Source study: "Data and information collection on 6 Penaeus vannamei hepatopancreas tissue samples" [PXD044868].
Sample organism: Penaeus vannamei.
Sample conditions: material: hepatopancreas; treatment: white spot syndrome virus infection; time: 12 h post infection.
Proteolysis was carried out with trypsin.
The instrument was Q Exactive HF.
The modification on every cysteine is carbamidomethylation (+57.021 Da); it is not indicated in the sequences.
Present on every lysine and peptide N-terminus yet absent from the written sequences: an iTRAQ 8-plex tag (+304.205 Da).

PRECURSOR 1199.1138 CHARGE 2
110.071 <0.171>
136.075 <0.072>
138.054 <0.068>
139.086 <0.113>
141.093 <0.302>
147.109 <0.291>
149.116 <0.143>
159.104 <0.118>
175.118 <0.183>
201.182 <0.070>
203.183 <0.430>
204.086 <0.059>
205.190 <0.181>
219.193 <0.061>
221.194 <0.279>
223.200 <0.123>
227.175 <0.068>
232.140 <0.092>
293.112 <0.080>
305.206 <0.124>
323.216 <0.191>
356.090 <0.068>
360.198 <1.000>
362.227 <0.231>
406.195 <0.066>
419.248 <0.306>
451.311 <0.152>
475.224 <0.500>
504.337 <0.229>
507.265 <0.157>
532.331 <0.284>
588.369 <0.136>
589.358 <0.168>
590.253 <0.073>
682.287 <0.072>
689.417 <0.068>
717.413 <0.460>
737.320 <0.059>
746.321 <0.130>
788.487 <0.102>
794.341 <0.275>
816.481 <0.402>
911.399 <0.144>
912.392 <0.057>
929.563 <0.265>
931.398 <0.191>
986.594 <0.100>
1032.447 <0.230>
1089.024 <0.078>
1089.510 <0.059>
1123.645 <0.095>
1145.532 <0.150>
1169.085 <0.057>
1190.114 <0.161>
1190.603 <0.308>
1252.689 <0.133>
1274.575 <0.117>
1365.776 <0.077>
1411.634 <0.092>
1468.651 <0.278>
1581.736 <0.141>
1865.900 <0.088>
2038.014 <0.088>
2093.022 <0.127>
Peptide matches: {"GGIGQVIGHEITHGFDDQGR": 0.99}
Modified residues: only the fixed ones; Theoretical neutral mass: 2396.2140 Da; Precursor mass error: -0.4 ppm; Matched intensity: 61%; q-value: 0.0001; Peptide ends: one end was not made by the enzyme
Peak annotations:
ion	m/z
y1	175.118
y2	232.140
y3	360.198
y4	475.224
y5	590.253
y6	737.320
y7	794.341
y8	931.398
y9	1032.447
y10	1145.532
y11	1274.575
y12	1411.634
y13	1468.651
y14	1581.736
y17	1865.900
b2	419.248
b3	532.331
b4	589.358
b5	717.413
b6	816.481
b7	929.563
b8	986.594
b9	1123.645
b10	1252.689
b11	1365.776
b17	2038.014
a3	504.337
a6	788.487
precursor-H2O 2+	1190.114
precursor-NH3 2+	1190.603
immonium H	110.071